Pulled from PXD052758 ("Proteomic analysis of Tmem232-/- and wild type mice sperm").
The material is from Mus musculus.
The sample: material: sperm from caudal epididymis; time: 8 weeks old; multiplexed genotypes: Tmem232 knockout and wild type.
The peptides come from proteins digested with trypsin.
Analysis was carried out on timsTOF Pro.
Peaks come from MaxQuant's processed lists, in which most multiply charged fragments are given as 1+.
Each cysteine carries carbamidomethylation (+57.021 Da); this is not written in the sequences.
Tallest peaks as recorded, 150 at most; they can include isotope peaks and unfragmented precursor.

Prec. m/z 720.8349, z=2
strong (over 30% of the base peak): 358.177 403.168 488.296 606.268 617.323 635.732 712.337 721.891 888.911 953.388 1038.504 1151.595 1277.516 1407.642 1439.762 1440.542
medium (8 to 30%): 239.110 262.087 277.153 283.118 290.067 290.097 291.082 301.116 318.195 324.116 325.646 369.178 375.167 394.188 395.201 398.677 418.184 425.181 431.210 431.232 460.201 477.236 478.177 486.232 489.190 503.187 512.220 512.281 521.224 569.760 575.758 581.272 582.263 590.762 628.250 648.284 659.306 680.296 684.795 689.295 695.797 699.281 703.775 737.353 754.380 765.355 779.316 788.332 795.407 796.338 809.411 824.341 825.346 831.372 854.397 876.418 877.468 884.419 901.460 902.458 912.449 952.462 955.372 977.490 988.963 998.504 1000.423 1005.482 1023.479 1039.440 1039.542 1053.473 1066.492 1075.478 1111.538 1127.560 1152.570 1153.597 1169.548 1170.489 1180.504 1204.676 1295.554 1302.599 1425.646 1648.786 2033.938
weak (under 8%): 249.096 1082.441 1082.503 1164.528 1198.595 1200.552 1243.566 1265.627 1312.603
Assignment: CEIHFHEINNK (confidence 99%)
Elemental formula: C62H93N19O19S; Explained intensity: 26%; Bond coverage: 8 of 10; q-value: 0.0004; Specificity: one end was not made by the enzyme
Annotation:
617.32 → y5
754.38 → y6 +H
901.46 → y7 +F
1038.50 → y8 +H
1151.60 → y9 +I
403.17 → b3 +CEI
824.34 → b6 +HFH
953.39 → b7 +E
1066.49 → b8 +I
1180.50 → b9 +N
590.76 → b9++
358.18 → y3-NH3
737.35 → y6-NH3
369.18 → y6-NH3++
884.42 → y7-NH3
1277.52 → b10-NH3
262.09 → a2
375.17 → a3
712.34 → prec-NH3++